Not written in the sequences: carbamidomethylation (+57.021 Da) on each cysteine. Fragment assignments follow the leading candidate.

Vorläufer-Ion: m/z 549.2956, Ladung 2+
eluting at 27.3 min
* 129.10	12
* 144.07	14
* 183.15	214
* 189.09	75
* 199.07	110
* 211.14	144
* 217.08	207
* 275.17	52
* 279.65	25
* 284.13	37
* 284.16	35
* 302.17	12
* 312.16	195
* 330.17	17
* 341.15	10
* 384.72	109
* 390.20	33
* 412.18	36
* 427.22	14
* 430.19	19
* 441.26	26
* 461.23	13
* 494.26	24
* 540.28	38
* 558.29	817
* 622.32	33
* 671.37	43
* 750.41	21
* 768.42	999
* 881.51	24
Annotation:
mz,ion
275.17,y3
390.20,y4
461.23,y5
558.29,y6
279.65,y6²⁺
671.37,y7
768.42,y8
384.72,y8²⁺
881.51,y9
441.26,y9²⁺
217.08,b2
330.17,b3
427.22,b4
129.10,y1-H2O
540.28,y6-H2O
750.41,y8-H2O
199.07,b2-H2O
312.16,b3-H2O
189.09,a2
302.17,a3
183.15,internal-IP-CO
211.14,internal-IP
341.15,internal-PADG
412.18,internal-PADGA
494.26,internal-PIPAD
Proposed sequence: DTIPIPADGAK
P(correct): 0.99
Formula: C48H80N12O17 | Monoisotopic mass: 1096.5764 Da | Matched intensity: 96% | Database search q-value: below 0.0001 | Order not shown by the fragments: D1-T2, G9-K11

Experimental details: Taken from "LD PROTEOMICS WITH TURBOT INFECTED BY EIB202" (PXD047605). This sample is of Scophthalmus maximus origin. Recorded for this sample: material: liver lipid droplets; time: 48 hours post-injection; treatment: PBS injection (control). Digestion: trypsin. Which instrument and fragmentation? Q Exactive HF and HCD.